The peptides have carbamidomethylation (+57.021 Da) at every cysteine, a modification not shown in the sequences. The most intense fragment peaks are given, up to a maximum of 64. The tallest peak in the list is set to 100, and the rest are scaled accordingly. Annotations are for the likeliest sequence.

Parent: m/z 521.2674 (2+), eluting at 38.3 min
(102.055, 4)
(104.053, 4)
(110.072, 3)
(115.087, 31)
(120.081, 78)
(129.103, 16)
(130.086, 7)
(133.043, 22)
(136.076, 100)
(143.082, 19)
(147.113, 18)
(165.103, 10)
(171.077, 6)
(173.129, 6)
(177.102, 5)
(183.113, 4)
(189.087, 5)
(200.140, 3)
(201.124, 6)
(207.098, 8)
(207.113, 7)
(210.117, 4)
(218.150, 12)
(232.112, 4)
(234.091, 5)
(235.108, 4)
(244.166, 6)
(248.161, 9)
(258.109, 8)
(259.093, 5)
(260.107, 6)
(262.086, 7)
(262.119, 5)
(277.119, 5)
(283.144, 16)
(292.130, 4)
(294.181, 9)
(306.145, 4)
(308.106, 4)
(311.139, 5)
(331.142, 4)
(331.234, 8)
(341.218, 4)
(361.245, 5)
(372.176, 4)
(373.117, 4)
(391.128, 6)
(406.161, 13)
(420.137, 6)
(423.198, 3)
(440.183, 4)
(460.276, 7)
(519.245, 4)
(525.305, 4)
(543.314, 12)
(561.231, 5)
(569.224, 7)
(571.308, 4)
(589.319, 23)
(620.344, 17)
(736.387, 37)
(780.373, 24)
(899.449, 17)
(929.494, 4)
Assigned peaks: 147.113: y1 +K, 218.150: y2 +A, 331.234: y3 +L, 460.276: y4 +E, 589.319: y5 +E, 736.387: y6 +F, 899.449: y7 +Y, 143.082: b2 +AA, 306.145: b3 +Y, 129.103: y1-H2O, 130.086: y1-NH3, 200.140: y2-H2O, 201.124: y2-NH3, 571.308: y5-H2O, 115.087: a2, 207.113: int(AY-CO), 235.108: int(AY), 259.093: int(EE), 277.119: int(FE), 283.144: int(YF-CO), 311.139: int(YF), 372.176: int(EEL), 406.161: int(FEE), 440.183: int(YFE), 519.245: int(FEEL), 569.224: int(YFEE), 102.055: E immonium, 120.081: F immonium, 136.076: Y immonium
Rank 1: AAYFEELAK (99%)
Mods: none | Molecular formula: C49H72N10O15 | Error: +2.3 ppm | Explained intensity: 66% | Bonds covered: 7 of 8 | Precursor neutral mass: 1040.520 Da | Peptide ends: one end was not made by the enzyme | Stretches of unproven order: none

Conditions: The sample material stems from Actinia fragacea. Experimental condition: extract: SDT buffer protein extract, trypsin digest. The enzyme used for digestion was trypsin. The spectra come from Q Exactive HF, and fragmentation was by HCD.